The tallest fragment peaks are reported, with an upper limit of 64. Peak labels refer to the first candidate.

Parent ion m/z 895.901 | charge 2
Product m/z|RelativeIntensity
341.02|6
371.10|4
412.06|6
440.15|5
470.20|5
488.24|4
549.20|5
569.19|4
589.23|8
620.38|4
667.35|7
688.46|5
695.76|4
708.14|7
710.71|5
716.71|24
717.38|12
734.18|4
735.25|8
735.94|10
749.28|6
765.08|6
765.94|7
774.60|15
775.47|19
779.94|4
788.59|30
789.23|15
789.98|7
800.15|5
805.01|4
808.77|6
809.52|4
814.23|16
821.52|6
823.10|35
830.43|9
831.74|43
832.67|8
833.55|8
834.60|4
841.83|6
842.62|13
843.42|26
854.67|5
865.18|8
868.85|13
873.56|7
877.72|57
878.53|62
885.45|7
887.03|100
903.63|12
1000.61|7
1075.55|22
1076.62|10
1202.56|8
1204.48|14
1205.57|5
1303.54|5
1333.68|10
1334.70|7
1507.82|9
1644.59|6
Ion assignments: 488.24 y4; 589.23 y5; 775.47 y6; 903.63 y7; 1075.55 y9; 1204.48 y10; 1333.68 y11; 667.35 y11(2+); 774.60 y13(2+); 831.74 y14(2+); 1202.56 b10; 1303.54 b11; 1507.82 b13; 823.10 b14(2+); 470.20 y4-H2O; 885.45 y7-H2O; 1000.61 y8-H2O; 341.02 b3-H2O; 440.15 b4-H2O; 569.19 b5-H2O; 688.46 a6; 716.71 y12(2+) or b6; 887.03 prec-H2O(2+); 1076.62 y9+i; 1205.57 y10+i; 1334.70 y11+i
Suggested sequence: ENDVEEGDKWTGFHK
Confidence: 99%
Alternative assignments: none
PTMs: none | Formula: C78H111N21O28 | Bond coverage: 11 of 14 | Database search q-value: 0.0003 | Precursor neutral mass: 1789.787 Da | Order taken from the database: D3-V4, G7-D8, G12-F13

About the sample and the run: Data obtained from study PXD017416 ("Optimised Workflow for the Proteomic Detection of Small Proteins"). Organism: Bacillus subtilis subsp. subtilis str. 168. Recorded for this sample: strain: 168 trp+; material: cells; extract: trypsin digest; method: LTQ Orbitrap Elite, CID. The digestion used trypsin. The spectra were recorded with CID fragmentation. Fragment m/z values are accurate only to about 0.5.